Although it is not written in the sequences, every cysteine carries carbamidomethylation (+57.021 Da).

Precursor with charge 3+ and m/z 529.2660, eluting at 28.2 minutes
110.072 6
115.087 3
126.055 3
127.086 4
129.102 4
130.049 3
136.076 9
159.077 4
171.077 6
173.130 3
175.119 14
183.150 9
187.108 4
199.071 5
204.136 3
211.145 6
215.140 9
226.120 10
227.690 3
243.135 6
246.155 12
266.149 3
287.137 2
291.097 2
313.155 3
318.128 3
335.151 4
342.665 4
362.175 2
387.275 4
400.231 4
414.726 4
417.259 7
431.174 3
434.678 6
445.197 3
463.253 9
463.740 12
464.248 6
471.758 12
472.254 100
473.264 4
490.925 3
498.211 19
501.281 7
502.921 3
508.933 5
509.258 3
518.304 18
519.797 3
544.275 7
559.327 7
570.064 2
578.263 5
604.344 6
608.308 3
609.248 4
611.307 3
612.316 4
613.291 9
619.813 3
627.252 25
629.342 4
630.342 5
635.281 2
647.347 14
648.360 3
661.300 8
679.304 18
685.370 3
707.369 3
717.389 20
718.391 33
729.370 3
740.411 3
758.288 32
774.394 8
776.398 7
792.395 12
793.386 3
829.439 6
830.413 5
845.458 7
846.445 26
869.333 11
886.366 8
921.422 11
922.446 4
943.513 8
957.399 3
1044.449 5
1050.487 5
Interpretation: ESLEHTLEETK[+43.0058]AR
Match confidence: fairly confident
Alternatives: none close
PTMs: carbamylation on K11
Elemental formula: C65H108N20O26
Calculated monoisotopic mass: 1584.7744 Da
Error: +1.1 ppm
Share of listed intensity explained: 21%
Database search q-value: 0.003
Protein match: Keratin, type I cytoskeletal 20 (KRT20, P35900)
Position in protein: 308-320
Taxon: Homo sapiens
Measured neutral mass: 1584.776 Da
Residues the ladder does not order: E1-S2, L3-L7
Ion assignments: [(679.30, "b6-H2O"), (518.30, "y4"), (175.12, "y1"), (647.35, "y5"), (246.16, "y2"), (792.40, "b7-H2O"), (921.42, "b8-H2O"), (776.40, "y6"), (501.28, "y4-NH3"), (417.26, "y3"), (110.07, "immonium H"), (1050.49, "b9-H2O"), (199.07, "b2-H2O"), (578.26, "b5-H2O"), (400.23, "y3-NH3"), (629.34, "y5-H2O"), (685.37, "y11^2+"), (619.81, "y10-H2O^2+")]

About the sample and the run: In terms of species, the sample is from Homo sapiens. Experimental condition: material: colon biopsy tissue; clinical group: severe ulcerative colitis; treatment: none (no infliximab history). Protease used: trypsin. Spectra were recorded on Orbitrap Exploris 480 using HCD fragmentation.